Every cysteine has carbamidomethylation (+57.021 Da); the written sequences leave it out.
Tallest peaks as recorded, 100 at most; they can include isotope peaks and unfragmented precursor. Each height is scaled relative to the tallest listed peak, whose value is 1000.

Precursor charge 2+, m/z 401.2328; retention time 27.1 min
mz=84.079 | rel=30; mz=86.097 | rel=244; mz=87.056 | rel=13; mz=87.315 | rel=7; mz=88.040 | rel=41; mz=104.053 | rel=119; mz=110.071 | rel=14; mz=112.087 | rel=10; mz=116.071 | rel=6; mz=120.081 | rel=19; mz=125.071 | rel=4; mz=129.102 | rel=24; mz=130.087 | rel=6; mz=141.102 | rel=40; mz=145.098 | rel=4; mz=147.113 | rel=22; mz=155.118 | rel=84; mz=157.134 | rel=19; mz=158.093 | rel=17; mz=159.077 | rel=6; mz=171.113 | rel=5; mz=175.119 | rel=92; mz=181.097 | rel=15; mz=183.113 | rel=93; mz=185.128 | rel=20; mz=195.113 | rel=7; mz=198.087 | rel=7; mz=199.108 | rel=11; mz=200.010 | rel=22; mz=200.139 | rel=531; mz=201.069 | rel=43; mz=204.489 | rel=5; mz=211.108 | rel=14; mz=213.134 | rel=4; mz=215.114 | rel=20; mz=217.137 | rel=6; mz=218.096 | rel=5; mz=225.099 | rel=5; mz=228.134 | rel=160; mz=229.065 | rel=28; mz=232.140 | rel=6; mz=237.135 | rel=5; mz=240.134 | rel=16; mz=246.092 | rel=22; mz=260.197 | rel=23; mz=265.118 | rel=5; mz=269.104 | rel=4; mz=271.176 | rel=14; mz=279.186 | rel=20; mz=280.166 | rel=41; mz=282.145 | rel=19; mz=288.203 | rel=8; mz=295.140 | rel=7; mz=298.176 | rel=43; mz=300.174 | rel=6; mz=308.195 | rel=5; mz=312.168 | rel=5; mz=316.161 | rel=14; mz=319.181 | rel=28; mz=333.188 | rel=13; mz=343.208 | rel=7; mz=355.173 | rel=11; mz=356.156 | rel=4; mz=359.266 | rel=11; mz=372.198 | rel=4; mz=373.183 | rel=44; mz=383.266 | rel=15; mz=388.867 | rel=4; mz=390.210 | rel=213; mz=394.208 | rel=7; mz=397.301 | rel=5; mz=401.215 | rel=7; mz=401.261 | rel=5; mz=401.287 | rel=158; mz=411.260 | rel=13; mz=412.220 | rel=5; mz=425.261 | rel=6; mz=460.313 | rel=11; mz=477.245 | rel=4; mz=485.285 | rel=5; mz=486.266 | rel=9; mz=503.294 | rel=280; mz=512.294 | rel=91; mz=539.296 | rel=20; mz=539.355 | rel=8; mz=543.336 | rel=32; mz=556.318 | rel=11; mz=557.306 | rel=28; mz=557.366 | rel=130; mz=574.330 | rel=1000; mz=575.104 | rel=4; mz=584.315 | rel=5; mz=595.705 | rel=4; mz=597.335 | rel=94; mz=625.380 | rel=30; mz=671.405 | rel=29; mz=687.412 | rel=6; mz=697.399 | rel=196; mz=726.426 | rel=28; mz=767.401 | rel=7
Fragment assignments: 175.119 is y1 +R | 232.140 is y2 +G | 333.188 is y3 +T | 390.210 is y4 +G | 503.294 is y5 +I | 574.330 is y6 +A | 687.412 is y7 +I | 228.134 is b2 +NI | 158.093 is y1-NH3 | 215.114 is y2-NH3 | 316.161 is y3-NH3 | 372.198 is y4-H2O | 373.183 is y4-NH3 | 485.285 is y5-H2O | 486.266 is y5-NH3 | 556.318 is y6-H2O | 557.306 is y6-NH3 | 211.108 is b2-NH3 | 282.145 is b3-NH3 | 87.056 is a1 | 200.139 is a2 | 271.176 is a3 | 157.134 is int IA-CO | 159.077 is int GT | 171.113 is int IG | 185.128 is int IA | 86.097 is imm(L/I) | 112.087 is imm(R-NH3)
Likeliest peptide: NIAIGTGR (prob. 99%)
PTMs: none | Molecular formula: C33H60N12O11 | Precursor mass error: +0.7 ppm | Bonds covered: 7 of 7 | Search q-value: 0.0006 | Precursor neutral mass: 800.451 Da | Residues the ladder does not order: none
Probably co-isolated: KSGGFTISHLR, 3+, precursor 401.56. Ions: 288.203 is y2 | 425.261 is y3 | 477.245 is b5 | 512.294 is y4 | 625.380 is y5 | 726.426 is y6

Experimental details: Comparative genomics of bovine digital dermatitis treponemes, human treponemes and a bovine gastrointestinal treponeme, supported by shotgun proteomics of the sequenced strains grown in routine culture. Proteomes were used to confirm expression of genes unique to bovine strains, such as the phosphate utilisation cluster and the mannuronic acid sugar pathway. Conditions of this sample: organism: Treponema phagedenis; material: cell pellet. The protease here was trypsin. Acquisition was done on Q Exactive.